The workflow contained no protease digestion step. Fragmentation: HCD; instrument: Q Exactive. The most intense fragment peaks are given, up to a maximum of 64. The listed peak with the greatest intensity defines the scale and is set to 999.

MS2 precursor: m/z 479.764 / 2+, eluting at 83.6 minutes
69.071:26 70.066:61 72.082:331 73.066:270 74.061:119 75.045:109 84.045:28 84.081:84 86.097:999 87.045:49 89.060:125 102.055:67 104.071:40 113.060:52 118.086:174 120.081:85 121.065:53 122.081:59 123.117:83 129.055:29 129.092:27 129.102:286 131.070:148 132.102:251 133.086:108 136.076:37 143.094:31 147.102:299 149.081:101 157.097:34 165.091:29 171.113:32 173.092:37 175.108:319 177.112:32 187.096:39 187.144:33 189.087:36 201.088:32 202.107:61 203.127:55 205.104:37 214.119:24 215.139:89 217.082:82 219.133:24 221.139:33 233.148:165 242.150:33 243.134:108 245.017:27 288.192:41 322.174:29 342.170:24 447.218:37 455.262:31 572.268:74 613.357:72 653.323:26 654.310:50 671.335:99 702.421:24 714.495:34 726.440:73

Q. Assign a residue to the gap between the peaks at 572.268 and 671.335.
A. Here the gap is 99.067, a match for valine (V) with its residue mass of 99.068.

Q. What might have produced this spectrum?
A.
* SEIQNVLGV (high)

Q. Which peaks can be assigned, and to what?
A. 118.09 = y1; 175.11 = y2; 288.19 = y3; 217.08 = b2; 572.27 = b5; 671.34 = b6; 157.10 = y2-H2O; 653.32 = b6-H2O; 654.31 = b6-NH3; 189.09 = a2; 455.26 = internal-IQNV; 72.08 = imm(V); 84.05 = imm(E-H2O); 86.10 = imm(L/I); 102.06 = imm(E)

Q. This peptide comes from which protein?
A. Shugoshin 2 (SGO2, Q562F6), residues 780 to 788.

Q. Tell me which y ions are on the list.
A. y1, y2 and y3.

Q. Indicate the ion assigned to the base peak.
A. m/z 86.097 is identified as imm(L/I), representing the immonium ion of leucine or isoleucine.

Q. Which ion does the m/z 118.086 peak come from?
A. m/z 118.086 is assigned as y1, that is, the last residue (V), charge 1+.